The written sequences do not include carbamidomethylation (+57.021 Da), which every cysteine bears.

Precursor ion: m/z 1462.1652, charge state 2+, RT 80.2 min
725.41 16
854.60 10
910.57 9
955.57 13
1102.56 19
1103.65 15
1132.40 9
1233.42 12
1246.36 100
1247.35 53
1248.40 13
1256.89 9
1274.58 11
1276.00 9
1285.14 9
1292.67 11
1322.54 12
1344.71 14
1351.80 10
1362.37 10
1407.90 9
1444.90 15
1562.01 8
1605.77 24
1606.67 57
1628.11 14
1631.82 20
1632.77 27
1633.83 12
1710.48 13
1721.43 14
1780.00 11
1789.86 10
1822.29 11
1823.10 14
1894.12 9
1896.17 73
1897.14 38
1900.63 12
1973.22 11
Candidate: DGVITVDESQTFGTELEFTEGMQFDK
Assignment confidence: low
Observed mass: 2922.316 Da
Explained peaks: y6 (725.41); y7 +E (854.60); y8 +T (955.57); y9 +F (1102.56); y11 +LE (1344.71); y14 +GTE (1631.82); b12 (1292.67); b12-H2O (1274.58); y9 isotope (1103.65)

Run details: Species: Cutibacterium granulosum DSM 20700. enzyme=trypsin. Instrument: Orbitrap Fusion Lumos, CID. The fragment scans are low resolution (about ±0.5 m/z).